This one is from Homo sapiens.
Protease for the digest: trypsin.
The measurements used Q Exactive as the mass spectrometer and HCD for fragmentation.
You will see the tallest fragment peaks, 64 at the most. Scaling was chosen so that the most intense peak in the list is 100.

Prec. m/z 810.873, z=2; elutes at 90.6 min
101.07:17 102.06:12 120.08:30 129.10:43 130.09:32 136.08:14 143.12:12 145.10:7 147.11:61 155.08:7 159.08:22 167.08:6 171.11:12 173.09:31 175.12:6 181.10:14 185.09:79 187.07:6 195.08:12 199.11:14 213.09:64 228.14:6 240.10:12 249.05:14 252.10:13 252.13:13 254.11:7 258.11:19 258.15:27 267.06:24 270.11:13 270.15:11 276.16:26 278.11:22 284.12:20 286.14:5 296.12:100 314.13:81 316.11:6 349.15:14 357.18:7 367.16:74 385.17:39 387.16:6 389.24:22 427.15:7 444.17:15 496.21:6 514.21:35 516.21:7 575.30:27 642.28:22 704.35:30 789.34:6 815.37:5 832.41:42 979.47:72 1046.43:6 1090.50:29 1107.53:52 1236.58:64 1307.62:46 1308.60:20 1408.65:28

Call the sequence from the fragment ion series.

Precursor m/z 810.873, charge 2+, neutral mass 1619.731 Da.

y-ion series, C-terminus onward, starting at 19.018 (water plus a proton):
y1 147.11: +128.09 = K
y2 276.16: +129.05 = E
y3 389.24: +113.08 = L/I
y4 575.30: +186.06 = E(+57.02)
y5 704.35: +129.05 = E
y6 832.41: +128.06 = Q
y7 979.47: +147.06 = F
y8 1107.53: +128.06 = Q
y9 1236.58: +129.05 = E
y10 1307.62: +71.04 = A
y11 1408.65: +101.03 = T
Intact peptide (MH+) less the final y ion: 212.09 = a gap (could be D + P, in either order)

The b series is read from the N-terminus and starts from a proton (1.007):
b2 213.09: +212.08 = a gap (could be D + P, in either order)
b3 314.13: +101.04 = T
b4 385.17: +71.04 = A
b5 514.21: +129.04 = E
b6 642.28: +128.07 = Q
b7 789.34: +147.06 = F
b9 1046.43: +257.09 = a gap (could be C(+57.02) + P, or E + Q, in either order)

Putting the steps together: {212.08}TAEQFQEE[Carbamidomethyl]LEK. This is not a full sequence. Each L may be isoleucine.

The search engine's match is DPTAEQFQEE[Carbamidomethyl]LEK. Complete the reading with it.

- DP: calculated 212.080, observed 212.08
Total: 1619.731 Da calculated, 1619.731 Da from the precursor.

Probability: 90%
What each peak is: 101.07 = imm(Q) | 102.06 = imm(E) | 120.08 = imm(F) | 129.10 = y1-H2O | 130.09 = y1-NH3 | 145.10 = internal TA-CO | 147.11 = y1 | 155.08 = internal TA-H2O | 171.11 = internal PT-CO | 173.09 = internal TA | 181.10 = internal PT-H2O | 185.09 = a2 | 195.08 = b2-H2O | 199.11 = internal PT | 213.09 = b2 | 240.10 = internal EQ-H2O | 252.13 = internal PTA-H2O | 258.11 = internal EQ | 258.15 = y2-H2O | 270.15 = internal PTA | 276.16 = y2 | 286.14 = a3 | 296.12 = b3-H2O | 314.13 = b3 | 357.18 = a4 | 367.16 = b4-H2O | 385.17 = b4 | 389.24 = y3 | 444.17 = internal QEE[Carbamidomethyl] | 496.21 = b5-H2O | 514.21 = b5 | 575.30 = y4 | 642.28 = b6 | 704.35 = y5 | 789.34 = b7 | 815.37 = y6-NH3 | 832.41 = y6 | 979.47 = y7 | 1046.43 = b9 | 1090.50 = y8-NH3 | 1107.53 = y8 | 1236.58 = y9 | 1307.62 = y10 | 1408.65 = y11